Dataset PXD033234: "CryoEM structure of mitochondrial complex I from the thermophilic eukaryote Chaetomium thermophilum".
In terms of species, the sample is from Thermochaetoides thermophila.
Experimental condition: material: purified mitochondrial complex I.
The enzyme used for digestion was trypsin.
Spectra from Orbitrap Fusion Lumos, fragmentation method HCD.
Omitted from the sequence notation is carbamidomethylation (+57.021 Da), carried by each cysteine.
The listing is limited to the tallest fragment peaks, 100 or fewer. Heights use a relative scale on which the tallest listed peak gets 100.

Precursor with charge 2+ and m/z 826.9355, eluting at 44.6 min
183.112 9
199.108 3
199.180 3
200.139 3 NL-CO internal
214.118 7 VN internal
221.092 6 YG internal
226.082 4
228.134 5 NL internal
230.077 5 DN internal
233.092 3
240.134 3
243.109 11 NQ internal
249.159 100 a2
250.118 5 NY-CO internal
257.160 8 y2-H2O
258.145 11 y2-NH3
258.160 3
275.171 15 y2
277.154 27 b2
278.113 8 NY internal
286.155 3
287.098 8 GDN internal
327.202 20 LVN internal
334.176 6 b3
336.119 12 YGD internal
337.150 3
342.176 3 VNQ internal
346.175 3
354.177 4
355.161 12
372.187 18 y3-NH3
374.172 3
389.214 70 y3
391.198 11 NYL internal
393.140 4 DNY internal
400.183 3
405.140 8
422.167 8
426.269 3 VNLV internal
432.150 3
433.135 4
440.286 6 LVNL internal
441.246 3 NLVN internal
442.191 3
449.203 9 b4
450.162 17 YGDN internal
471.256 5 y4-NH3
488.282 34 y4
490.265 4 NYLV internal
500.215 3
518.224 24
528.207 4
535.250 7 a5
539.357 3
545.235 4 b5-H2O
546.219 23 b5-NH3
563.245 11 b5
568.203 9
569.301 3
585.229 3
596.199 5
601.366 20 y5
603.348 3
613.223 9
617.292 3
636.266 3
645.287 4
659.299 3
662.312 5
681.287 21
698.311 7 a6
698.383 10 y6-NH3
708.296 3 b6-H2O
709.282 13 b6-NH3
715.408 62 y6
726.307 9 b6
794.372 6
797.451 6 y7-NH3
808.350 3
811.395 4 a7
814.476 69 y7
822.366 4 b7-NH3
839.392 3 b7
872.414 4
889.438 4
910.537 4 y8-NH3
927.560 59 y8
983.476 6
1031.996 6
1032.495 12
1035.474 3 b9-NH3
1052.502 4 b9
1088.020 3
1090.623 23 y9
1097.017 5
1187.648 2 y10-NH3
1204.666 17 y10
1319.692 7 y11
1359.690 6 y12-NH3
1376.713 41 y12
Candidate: LYGDNYLVNLVNQK - 0.99
Theoretical neutral mass: 1651.8570 Da | Error: -0.3 ppm | Cleavages seen: 11 of 13 | From protein: Putative recessive suppressor of secretory protein (CTHT_0073800, G0SHY3) | Species: Chaetomium thermophilum | Measured neutral mass: 1651.856 Da | Order taken from the database: L1-Y2, Q13-K14